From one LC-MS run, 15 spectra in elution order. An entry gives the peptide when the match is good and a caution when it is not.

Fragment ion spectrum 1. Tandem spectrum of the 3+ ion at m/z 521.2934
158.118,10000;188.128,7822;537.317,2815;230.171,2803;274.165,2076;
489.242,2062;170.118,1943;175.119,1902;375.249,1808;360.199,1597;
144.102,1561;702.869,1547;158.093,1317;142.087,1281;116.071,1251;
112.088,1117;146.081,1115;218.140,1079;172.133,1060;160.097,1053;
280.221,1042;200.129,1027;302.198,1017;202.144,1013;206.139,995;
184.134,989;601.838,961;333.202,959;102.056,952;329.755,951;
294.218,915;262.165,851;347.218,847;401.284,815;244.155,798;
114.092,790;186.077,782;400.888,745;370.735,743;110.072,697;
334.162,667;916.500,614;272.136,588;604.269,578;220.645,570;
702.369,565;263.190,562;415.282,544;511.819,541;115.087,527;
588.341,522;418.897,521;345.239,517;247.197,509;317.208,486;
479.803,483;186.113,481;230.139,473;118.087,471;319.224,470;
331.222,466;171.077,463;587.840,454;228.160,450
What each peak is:
175.119	y1 +R
360.199	y4 +AGG
489.242	y5 +E
604.269	y6 +D
294.218	b1++ +(+229.16)-K(+229.16)
415.282	b3++ +VE(+14.02)
479.803	b4++ +E
537.317	b5++ +D
601.838	b6++ +E
158.093	y1-NH3
272.136	y3-NH3
102.056	imm. E
112.088	imm. R-NH3
230.171	whole tag
Hits:
1. (+229.16)-K(+229.16)VE(+14.02)EDEAGGR	medium
2. (+229.16)-K(+229.16)VEE(+14.02)DEAGGR	very low

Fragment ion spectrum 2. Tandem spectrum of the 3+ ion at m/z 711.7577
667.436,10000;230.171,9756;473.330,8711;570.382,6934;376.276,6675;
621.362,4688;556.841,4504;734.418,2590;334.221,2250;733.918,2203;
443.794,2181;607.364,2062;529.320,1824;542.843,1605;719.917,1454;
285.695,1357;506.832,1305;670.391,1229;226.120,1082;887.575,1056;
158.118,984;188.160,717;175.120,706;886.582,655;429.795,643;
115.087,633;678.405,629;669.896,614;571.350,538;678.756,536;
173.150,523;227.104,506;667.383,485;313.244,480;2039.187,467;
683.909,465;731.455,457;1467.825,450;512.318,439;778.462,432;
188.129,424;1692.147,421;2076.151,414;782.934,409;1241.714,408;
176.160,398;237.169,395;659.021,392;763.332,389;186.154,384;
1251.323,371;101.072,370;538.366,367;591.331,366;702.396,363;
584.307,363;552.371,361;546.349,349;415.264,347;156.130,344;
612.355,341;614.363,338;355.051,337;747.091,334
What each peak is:
376.276	y1 +K(+229.16)
473.330	y2 +P
237.169	y2++
570.382	y3 +P
285.695	y3++
667.436	y4 +P
334.221	y4++
529.320	b2 +(+229.16)-AK(+100.02)
886.582	b3 +K(+229.16)
443.794	b3++
556.841	b5++ +PE
1241.714	b6 +E
621.362	b6++
733.918	b8++ +PQ
552.371	y3-H2O
778.462	y5-NH3
612.355	b6-H2O++
226.120	int(PQ)
227.104	int(PE)
101.072	imm. Q
230.171	whole tag
734.418	b8++ 13C
Hits:
1. (+229.16)-AK(+100.02)K(+229.16)PEEPQPPPK(+229.16)	fairly high
Elemental formula: C89[13C]12H164N19[15N]3O27
Monoisotopic mass: 2132.2450 Da
Bonds covered: 8 of 11

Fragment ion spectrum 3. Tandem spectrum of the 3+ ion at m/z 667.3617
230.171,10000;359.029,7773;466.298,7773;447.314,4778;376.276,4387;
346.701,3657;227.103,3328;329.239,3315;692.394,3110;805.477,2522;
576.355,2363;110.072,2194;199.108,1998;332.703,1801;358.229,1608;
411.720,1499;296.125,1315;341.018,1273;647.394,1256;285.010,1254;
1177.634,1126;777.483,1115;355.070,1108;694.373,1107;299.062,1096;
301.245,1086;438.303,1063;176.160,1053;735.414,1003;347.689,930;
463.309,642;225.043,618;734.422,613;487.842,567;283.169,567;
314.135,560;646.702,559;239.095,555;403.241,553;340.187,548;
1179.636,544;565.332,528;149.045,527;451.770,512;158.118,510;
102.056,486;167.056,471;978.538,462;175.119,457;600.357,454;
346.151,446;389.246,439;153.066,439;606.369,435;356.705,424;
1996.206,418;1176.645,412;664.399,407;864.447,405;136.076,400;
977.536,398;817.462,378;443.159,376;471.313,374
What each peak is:
376.276	y1 +K(+229.16)
447.314	y2 +A
576.355	y3 +E
647.394	y4 +A
734.422	y5 +S
329.239	b1 +(+229.16)-V
466.298	b2 +H
692.394	b4 +PE
346.701	b4++
805.477	b5 +I
403.241	b5++
451.770	b6++ +P
817.462	y6-CH4SO
301.245	a1
438.303	a2
664.399	a4
777.483	a5
199.108	int(PE-CO)
227.103	int(PE)
296.125	int(PES-H2O)
314.135	int(PES)
340.187	int(PEI)
102.056	imm. E
110.072	imm. H
230.171	whole tag
Hits:
1. (+229.16)-VHPEIPESM(+15.99)SAEAK(+229.16) at M+1	high
Elemental formula: C81[13C]8H145N19[15N]2O28S
Monoisotopic mass: 1998.0498 Da
Bonds covered: 10 of 13

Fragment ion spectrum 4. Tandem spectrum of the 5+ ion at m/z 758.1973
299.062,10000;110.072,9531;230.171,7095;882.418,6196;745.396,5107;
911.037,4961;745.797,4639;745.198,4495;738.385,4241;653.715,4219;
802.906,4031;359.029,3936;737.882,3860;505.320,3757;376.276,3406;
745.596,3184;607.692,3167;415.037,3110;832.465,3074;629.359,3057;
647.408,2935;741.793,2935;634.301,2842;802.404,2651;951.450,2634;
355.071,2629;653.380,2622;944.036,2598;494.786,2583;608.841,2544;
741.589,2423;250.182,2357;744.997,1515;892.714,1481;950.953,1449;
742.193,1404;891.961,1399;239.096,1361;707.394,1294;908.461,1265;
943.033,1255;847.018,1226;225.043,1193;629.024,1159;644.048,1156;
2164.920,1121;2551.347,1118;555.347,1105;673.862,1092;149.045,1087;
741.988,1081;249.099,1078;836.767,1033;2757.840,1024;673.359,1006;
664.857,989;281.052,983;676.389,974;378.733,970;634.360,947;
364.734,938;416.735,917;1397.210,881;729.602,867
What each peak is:
376.276	y1 +K(+229.16)
505.320	y2 +E
634.360	y3 +E
832.465	y5 +PT
416.735	y5++
494.786	y6++ +R
608.841	y8++ +VE
673.359	y9++ +E
737.882	y10++ +E
802.404	y11++ +E
882.418	y12++ +C(+57.02)
950.953	y13++ +H
634.301	y13+++
250.182	b2++ +(+229.16)-LR
378.733	b4++ +QE
943.033	b12++
629.024	b12+++
664.857	y9-NH3++
744.997	precursor-CH4SO^5
110.072	imm. H
230.171	whole tag
629.359	b12+++ 13C
673.862	y9++ 13C
738.385	y10++ 13C
745.198	precursor-CH4SO^5 13C
745.396	precursor-CH4SO^5 13C2
745.596	precursor-CH4SO^5 13C3
802.906	y11++ 13C
951.450	y13++ 13C
Hits:
1. (+229.16)-LRQEM(+15.99)PK(+229.16)PTSLEHC(+57.02)EEEVERPTEEK(+229.16) at M+2	medium
2. (+229.16)-LRQEMP(+15.99)K(+229.16)PTSLEHC(+57.02)EEEVERPTEEK(+229.16) at M+2	very low
3. (+229.16)-LRQEMPK(+229.16)P(+15.99)TSLEHC(+57.02)EEEVERPTEEK(+229.16) at M+2	very low

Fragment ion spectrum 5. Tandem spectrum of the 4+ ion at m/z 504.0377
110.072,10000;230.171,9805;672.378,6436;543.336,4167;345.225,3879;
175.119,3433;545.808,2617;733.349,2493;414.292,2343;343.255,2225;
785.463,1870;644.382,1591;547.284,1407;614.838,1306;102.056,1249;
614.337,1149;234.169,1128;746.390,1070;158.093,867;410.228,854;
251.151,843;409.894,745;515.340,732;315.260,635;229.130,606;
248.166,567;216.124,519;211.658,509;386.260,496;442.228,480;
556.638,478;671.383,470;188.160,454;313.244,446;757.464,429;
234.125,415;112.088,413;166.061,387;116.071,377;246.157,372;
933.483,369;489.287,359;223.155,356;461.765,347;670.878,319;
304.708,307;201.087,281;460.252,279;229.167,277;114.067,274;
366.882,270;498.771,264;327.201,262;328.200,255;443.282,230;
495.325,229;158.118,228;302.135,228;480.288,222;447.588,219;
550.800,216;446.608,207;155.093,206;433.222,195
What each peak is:
175.119	y1 +R
246.157	y2 +A
345.225	y3 +V
460.252	y4 +D
547.284	y5 +S
733.349	y7 +GE
545.808	y8++ +K(+229.16)
614.337	y9++ +H
409.894	y9+++
670.878	y10++ +L
447.588	y10+++
343.255	b1 +(+229.16)-L
414.292	b2 +A
543.336	b3 +E
672.378	b4 +E
785.463	b5 +L
461.765	b6++ +H
489.287	b9+++ +K(+229.16)GE
556.638	b11+++ +SD
158.093	y1-NH3
229.130	y2-NH3
328.200	y3-NH3
315.260	a1
515.340	a3
644.382	a4
757.464	a5
671.383	precursor+++
201.087	int(AE)
223.155	int(LH-CO)
251.151	int(LH)
302.135	int(SDV)
495.325	int(HK(+229.16))
102.056	imm. E
110.072	imm. H
112.088	imm. R-NH3
230.171	whole tag
410.228	y9+++ 13C
614.838	y9++ 13C
Hits:
1. (+229.16)-LAEELHK(+229.16)GESDVAR at M+1	high
Elemental formula: C81[13C]8H148N22[15N]2O28
Monoisotopic mass: 2011.1104 Da
Bonds covered: 12 of 13

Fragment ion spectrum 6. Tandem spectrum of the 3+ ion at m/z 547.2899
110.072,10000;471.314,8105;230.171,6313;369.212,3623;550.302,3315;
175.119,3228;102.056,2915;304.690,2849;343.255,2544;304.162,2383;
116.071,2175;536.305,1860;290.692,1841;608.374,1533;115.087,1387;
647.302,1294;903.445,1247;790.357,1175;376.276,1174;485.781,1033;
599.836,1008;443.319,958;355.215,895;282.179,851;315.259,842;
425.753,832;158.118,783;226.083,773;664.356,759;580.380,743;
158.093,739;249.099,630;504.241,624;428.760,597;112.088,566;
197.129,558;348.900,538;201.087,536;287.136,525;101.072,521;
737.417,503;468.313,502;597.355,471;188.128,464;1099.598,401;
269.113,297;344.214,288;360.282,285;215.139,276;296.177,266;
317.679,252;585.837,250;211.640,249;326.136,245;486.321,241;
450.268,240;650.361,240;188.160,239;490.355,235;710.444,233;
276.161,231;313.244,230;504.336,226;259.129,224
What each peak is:
175.119	y1 +R
304.162	y2 +E
504.241	y4 +AE
647.302	y5 +E(+14.02)
790.357	y6 +E(+14.02)
903.445	y7 +L
343.255	b1 +(+229.16)-I
471.314	b2 +Q
608.374	b3 +H
304.690	b3++
737.417	b4 +E
369.212	b4++
425.753	b5++ +L
158.093	y1-NH3
287.136	y2-NH3
296.177	b3-NH3++
315.259	a1
443.319	a2
580.380	a3
201.087	int(AE)
101.072	imm. Q
102.056	imm. E
110.072	imm. H
112.088	imm. R-NH3
230.171	whole tag
Hits:
1. (+229.16)-IQHELE(+14.02)E(+14.02)AEER	low
2. (+229.16)-LQHELE(+14.02)E(+14.02)AEER	low

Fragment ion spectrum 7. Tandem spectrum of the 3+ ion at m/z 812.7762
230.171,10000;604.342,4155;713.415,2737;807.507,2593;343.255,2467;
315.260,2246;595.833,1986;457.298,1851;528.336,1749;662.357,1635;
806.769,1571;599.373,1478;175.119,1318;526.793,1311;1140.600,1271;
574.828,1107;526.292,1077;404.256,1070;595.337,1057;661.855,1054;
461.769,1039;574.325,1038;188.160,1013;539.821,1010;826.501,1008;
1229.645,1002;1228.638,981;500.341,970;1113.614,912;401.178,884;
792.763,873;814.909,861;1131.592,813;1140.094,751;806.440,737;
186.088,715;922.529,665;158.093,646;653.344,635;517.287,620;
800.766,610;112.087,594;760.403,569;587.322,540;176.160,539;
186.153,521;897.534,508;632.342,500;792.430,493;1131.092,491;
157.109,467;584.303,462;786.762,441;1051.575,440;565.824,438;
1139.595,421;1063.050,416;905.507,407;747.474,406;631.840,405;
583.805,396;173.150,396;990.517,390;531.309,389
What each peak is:
175.119	y1 +R
807.507	y5
404.256	y5++
922.529	y6 +D
461.769	y6++
539.821	y7++ +R
604.342	y8++ +E
661.855	y9++ +D
343.255	b1 +(+229.16)-I
457.298	b2 +N
528.336	b3 +A
599.373	b4 +A
713.415	b5 +N
826.501	b6 +I
897.534	b7 +A
1113.614	b9 +TD
1228.638	b10 +D
814.909	b13++ +ERD
1131.092	b17++
157.109	y1-H2O
158.093	y1-NH3
905.507	y6-NH3
531.309	y7-NH3++
595.337	y8-H2O++
595.833	y8-NH3++
653.344	y9-NH3++
315.260	a1
500.341	a3
806.440	precursor-H2O+++
806.769	precursor-NH3+++
186.088	int(NA)
401.178	int(DER)
112.087	imm. R-NH3
230.171	whole tag
662.357	y9++ 13C
1131.592	b17++ 13C
1229.645	b10 13C
Hits:
1. (+229.16)-INAANIATDDERDK(+229.16)FAGR at M+1	high
Elemental formula: C98[13C]8H173N29[15N]2O34
Monoisotopic mass: 2434.2970 Da
Bonds covered: 13 of 17

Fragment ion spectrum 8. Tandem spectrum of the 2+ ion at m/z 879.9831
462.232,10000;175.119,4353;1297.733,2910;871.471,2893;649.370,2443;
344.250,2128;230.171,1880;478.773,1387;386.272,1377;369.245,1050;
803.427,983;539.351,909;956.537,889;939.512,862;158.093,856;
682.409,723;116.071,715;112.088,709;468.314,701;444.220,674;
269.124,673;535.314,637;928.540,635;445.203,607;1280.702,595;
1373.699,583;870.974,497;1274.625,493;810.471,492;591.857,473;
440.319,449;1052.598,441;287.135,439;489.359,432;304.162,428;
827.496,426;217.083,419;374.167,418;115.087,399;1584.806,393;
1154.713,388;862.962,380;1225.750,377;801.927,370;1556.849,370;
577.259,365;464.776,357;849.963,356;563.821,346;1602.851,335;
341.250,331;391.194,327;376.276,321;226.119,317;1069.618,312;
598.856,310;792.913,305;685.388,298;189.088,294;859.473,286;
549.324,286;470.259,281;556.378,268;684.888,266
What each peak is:
175.119	y1 +R
304.162	y2 +E
391.194	y3 +S
462.232	y4 +A
577.259	y5 +D
803.427	y7 +LL
1274.625	y11
1373.699	y12 +V
386.272	b1 +(+229.16)-R
556.378	b3 +VA
827.496	b5 +E(+14.02)Q
956.537	b6 +E
478.773	b6++
1069.618	b7 +L
535.314	b7++
591.857	b8++ +L
1297.733	b9 +D
649.370	b9++
684.888	b10++ +A
158.093	y1-NH3
287.135	y2-NH3
374.167	y3-NH3
444.220	y4-H2O
445.203	y4-NH3
468.314	b2-NH3
539.351	b3-NH3
682.409	b4-NH3
810.471	b5-NH3
939.512	b6-NH3
470.259	b6-NH3++
1052.598	b7-NH3
1280.702	b9-NH3
928.540	a6
870.974	precursor-H2O++
871.471	precursor-NH3++
189.088	int(SE-CO)
217.083	int(SE)
112.088	imm. R-NH3
230.171	whole tag
685.388	b10++ 13C
Hits:
1. (+229.16)-RVAE(+14.02)QELLDASER	fairly high
Elemental formula: C71[13C]4H128N21[15N]O26
Monoisotopic mass: 1757.9475 Da
Bonds covered: 11 of 12

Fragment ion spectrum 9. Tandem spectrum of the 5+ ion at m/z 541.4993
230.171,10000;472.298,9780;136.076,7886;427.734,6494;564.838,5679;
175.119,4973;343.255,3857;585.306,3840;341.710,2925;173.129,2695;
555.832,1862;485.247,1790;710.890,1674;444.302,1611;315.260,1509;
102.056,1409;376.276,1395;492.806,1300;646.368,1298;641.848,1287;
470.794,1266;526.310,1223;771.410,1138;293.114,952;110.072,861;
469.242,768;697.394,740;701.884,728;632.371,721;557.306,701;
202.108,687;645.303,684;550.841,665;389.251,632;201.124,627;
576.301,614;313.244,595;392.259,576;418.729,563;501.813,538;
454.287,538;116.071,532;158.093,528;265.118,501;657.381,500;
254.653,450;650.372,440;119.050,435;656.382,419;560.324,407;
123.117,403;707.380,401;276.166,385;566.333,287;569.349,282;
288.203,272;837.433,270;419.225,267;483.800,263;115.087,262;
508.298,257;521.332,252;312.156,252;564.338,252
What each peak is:
175.119	y1 +R
288.203	y2 +L
389.251	y3 +T
526.310	y4 +H
341.710	y5++ +R
427.734	y7++ +GD
485.247	y8++ +D
585.306	y10++ +SI
641.848	y11++ +I
343.255	b1 +(+229.16)-L
472.298	b2 +E
569.349	b3 +P
656.382	b4 +S
771.410	b5 +N(+0.98)
564.838	b6++ +K(+229.16)
646.368	b7++ +Y
710.890	b8++ +E
158.093	y1-NH3
508.298	y4-H2O
254.653	y4-H2O++
837.433	y7-NH3
418.729	y7-H2O++
419.225	y7-NH3++
576.301	y10-H2O++
454.287	b2-H2O
555.832	b6-H2O++
701.884	b8-H2O++
315.260	a1
444.302	a2
173.129	int(IS-CO)
201.124	int(IS)
265.118	int(YE-CO)
293.114	int(YE)
521.332	int(K(+229.16)Y)
560.324	int(SN(+0.98)K(+229.16))
650.372	int(K(+229.16)YE)
657.381	int(PSN(+0.98)K(+229.16))
102.056	imm. E
110.072	imm. H
136.076	imm. Y
230.171	whole tag
Hits:
1. (+229.16)-LEPSN(+0.98)K(+229.16)YEISIDGDRHTLR at M+1	fairly high
Elemental formula: C112[13C]8H194N30[15N]2O38
Monoisotopic mass: 2701.4441 Da
Bonds covered: 16 of 18

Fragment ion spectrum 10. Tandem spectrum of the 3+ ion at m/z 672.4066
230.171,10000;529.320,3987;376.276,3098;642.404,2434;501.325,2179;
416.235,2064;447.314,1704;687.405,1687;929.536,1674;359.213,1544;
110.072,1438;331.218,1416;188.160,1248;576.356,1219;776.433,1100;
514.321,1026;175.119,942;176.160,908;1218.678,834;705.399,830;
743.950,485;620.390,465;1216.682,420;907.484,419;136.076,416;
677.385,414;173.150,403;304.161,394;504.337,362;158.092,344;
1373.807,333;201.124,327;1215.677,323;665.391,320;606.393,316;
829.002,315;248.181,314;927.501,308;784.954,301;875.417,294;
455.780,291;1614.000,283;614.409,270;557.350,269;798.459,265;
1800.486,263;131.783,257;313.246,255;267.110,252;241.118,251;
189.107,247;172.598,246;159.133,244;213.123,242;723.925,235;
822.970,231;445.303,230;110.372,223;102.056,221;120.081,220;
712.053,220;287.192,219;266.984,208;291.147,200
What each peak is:
376.276	y1 +K(+229.16)
447.314	y2 +A
576.356	y3 +E
705.399	y4 +E
776.433	y5 +A
1373.807	y8 +PE(+14.02)K(+229.16)
687.405	y8++
743.950	y9++ +L
829.002	y11++ +GI
359.213	b1 +(+229.16)-E
416.235	b2 +G
529.320	b3 +I
642.404	b4 +L
620.390	b7++ +PE(+14.02)K(+229.16)
784.954	b10++ +AEE
331.218	a1
501.325	a3
614.409	a4
213.123	int(PE(+14.02)-CO)
241.118	int(PE(+14.02))
798.459	int(PE(+14.02)K(+229.16)AE)
927.501	int(PE(+14.02)K(+229.16)AEE)
102.056	imm. E
230.171	whole tag
Hits:
1. (+229.16)-EGILPE(+14.02)K(+229.16)AEEAK(+229.16)	fairly high
Elemental formula: C82[13C]12H158N17[15N]3O27
Monoisotopic mass: 2014.1919 Da
Bonds covered: 9 of 11

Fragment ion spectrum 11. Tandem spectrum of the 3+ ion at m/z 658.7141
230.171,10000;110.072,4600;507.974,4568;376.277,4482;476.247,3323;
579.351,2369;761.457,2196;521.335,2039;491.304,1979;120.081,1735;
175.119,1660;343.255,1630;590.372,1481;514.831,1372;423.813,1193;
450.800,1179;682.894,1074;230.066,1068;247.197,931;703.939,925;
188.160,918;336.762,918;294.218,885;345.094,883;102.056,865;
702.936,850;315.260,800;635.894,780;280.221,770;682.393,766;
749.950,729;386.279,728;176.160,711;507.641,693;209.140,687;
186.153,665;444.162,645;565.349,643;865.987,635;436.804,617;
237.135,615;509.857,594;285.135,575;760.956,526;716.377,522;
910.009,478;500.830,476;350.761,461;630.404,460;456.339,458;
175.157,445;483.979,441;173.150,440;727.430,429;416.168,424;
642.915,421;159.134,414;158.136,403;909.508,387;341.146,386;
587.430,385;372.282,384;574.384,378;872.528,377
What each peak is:
175.119	y1 +R
476.247	y4 +ASE(+14.02)
587.430	b1 +(+229.16)-K(+229.16)
294.218	b1++
350.761	b2++ +I
386.279	b3++ +A
450.800	b4++ +E
514.831	b5++ +Q
579.351	b6++ +E
635.894	b7++ +L
749.950	b9++ +LD
102.056	imm. E
230.171	whole tag
Hits:
1. (+229.16)-K(+229.16)IAEQELLDASE(+14.02)R	fairly high
Elemental formula: C80[13C]8H150N20[15N]2O28
Monoisotopic mass: 1973.1199 Da
Bonds covered: 9 of 12

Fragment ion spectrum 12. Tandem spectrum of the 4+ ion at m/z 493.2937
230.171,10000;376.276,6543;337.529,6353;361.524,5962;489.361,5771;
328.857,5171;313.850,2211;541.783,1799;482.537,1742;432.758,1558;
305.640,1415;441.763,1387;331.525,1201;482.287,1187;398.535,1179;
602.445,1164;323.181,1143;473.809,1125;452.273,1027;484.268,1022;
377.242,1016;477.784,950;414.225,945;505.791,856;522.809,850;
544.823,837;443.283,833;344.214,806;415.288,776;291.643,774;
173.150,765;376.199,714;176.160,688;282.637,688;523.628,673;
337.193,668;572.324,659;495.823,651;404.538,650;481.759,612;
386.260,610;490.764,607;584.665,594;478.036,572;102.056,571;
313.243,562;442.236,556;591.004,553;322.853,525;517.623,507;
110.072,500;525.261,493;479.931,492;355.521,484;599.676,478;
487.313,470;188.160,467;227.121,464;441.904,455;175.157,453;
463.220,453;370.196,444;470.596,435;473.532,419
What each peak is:
376.276	y1 +K(+229.16)
489.361	y2 +L
602.445	y3 +I
441.763	y5++ +E(+37.95)I
452.273	y7+++ +K(+229.16)D
487.313	b3 +(+229.16)-TGV
544.823	b6++ +EK(+229.16)D
432.758	y5-H2O++
490.764	y6-NH3++
102.056	imm. E
230.171	whole tag
Hits:
1. (+229.16)-TGVEK(+229.16)DEIILK(+229.16) + a calcium ion in place of two protons (+37.947 Da) (site open)	fairly high

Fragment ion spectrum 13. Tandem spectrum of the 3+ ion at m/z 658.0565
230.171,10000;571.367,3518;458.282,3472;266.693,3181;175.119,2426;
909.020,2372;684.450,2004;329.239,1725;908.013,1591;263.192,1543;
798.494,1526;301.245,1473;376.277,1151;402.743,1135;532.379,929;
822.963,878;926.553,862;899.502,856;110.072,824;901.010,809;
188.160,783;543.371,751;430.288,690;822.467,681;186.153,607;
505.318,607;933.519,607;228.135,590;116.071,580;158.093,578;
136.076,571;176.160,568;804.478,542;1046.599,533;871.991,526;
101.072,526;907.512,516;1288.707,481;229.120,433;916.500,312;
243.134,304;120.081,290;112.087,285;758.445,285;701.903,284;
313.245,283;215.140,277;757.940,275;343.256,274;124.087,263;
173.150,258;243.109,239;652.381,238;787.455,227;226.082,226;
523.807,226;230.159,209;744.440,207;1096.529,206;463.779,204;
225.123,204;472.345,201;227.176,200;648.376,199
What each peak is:
175.119	y1 +R
532.379	y2 +K(+229.16)
266.693	y2++
804.478	y4 +E(+14.02)E
402.743	y4++
933.519	y5 +E
1046.599	y6 +L
523.807	y6++
1288.707	y8 +NQ
757.940	y10++ +LL
822.467	y11++ +E
329.239	b1 +(+229.16)-V
458.282	b2 +E
571.367	b3 +L
684.450	b4 +L
798.494	b5 +N
926.553	b6 +Q
158.093	y1-NH3
787.455	y4-NH3
916.500	y5-NH3
301.245	a1
430.288	a2
543.371	a3
652.381	precursor-NH3+++
215.140	int(EL-CO)
225.123	int(EL-H2O)
227.176	int(LL)
228.135	int(LN)
243.109	int(NQ)
243.134	int(EL)
101.072	imm. Q
112.087	imm. R-NH3
230.171	whole tag
758.445	y10++ 13C
822.963	y11++ 13C
Hits:
1. (+229.16)-VELLNQLEE(+14.02)EK(+229.16)R	low
2. (+229.16)-VELLNQLEEE(+14.02)K(+229.16)R	low

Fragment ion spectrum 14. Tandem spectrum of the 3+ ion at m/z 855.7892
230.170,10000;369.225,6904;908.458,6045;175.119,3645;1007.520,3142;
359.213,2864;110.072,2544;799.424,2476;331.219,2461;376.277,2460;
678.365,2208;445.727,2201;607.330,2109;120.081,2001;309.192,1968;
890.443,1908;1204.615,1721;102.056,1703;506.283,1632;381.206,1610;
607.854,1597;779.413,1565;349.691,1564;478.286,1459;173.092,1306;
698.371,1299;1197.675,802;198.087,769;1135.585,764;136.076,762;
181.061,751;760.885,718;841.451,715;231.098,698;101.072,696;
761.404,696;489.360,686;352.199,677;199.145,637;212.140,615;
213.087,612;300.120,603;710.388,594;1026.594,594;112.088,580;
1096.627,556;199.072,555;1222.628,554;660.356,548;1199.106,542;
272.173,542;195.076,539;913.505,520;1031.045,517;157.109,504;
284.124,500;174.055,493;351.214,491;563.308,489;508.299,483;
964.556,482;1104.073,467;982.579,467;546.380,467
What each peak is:
175.119	y1 +R
272.173	y2 +P
369.225	y3 +P
607.854	y10++
1104.073	y19++
359.213	b1 +(+229.16)-E
506.283	b2 +F
607.330	b3 +T
678.365	b4 +A
779.413	b5 +T
908.458	b6 +E
1007.520	b7 +V
1135.585	b8 +Q
1222.628	b9 +S
157.109	y1-H2O
351.214	y3-H2O
352.199	y3-NH3
508.299	y4-NH3
698.371	y5-NH3
349.691	y5-NH3++
799.424	y6-NH3
1096.627	y9-NH3
1197.675	y10-NH3
660.356	b4-H2O
761.404	b5-H2O
890.443	b6-H2O
1204.615	b9-H2O
331.219	a1
478.286	a2
173.092	int(TA)
213.087	int(TE-H2O)
231.098	int(TE)
101.072	imm. Q
102.056	imm. E
112.088	imm. R-NH3
120.081	imm. F
230.170	whole tag
Hits:
1. (+229.16)-EFTATEVQSETALLTW(+3.99)RPPR	fairly high
Elemental formula: C111[13C]4H182N29[15N]O36
Monoisotopic mass: 2564.3438 Da
Bonds covered: 13 of 19

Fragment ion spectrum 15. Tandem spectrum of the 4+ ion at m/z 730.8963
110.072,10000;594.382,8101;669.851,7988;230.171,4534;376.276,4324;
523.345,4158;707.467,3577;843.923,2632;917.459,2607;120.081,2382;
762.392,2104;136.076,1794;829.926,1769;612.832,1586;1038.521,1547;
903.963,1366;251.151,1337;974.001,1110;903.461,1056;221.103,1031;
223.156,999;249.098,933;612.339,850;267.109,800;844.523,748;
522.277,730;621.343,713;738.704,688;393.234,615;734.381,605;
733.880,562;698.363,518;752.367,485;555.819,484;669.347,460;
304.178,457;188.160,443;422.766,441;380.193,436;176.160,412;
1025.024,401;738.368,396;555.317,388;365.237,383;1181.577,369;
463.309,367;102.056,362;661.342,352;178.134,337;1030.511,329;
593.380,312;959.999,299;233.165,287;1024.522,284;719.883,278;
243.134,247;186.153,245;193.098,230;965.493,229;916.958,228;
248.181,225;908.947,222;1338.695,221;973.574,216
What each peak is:
376.276	y1 +K(+229.16)
523.345	y2 +F
594.382	y3 +A
707.467	y4 +L
844.523	y5 +H
422.766	y5++
973.574	y6 +E
393.234	b1 +(+229.16)-Y
522.277	b2 +E
752.367	b4 +TE
555.317	b5++ +K(+229.16)
612.339	b6++ +N
1338.695	b7 +N(+0.98)
669.851	b7++
698.363	b8++ +G
733.880	b9++ +A
762.392	b10++ +G
843.923	b11++ +Y
917.459	b12++ +F
974.001	b13++ +L
1038.521	b14++ +E
738.368	b15+++ +H
661.342	b7-NH3++
908.947	b12-NH3++
965.493	b13-NH3++
365.237	a1
223.156	int(HL-CO)
243.134	int(LE)
249.098	int(EH-H2O)
251.151	int(HL)
267.109	int(EH)
380.193	int(LEH)
102.056	imm. E
110.072	imm. H
120.081	imm. F
136.076	imm. Y
230.171	whole tag
555.819	b5++ 13C
734.381	b9++ 13C
738.704	b15+++ 13C
Hits:
1. (+229.16)-YETEK(+229.16)NN(+0.98)GAGYFLEHLAFK(+229.16) at M+1	medium
2. (+229.16)-YETEK(+229.16)N(+0.98)NGAGYFLEHLAFK(+229.16) at M+1	very low

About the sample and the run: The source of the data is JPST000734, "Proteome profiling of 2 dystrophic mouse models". Origin (species): Mus musculus. Sample conditions: strain: C57BL/6 background; material: tibialis anterior muscle; health: mixed: healthy and Duchenne muscular dystrophy models; time: 80 weeks of age; multiplexed genotypes: wild type, mdx, mdx52 (3 mice each); fraction: IEF fraction 67. Protease for the digest: trypsin. Instrument: Q Exactive (fragmentation by HCD).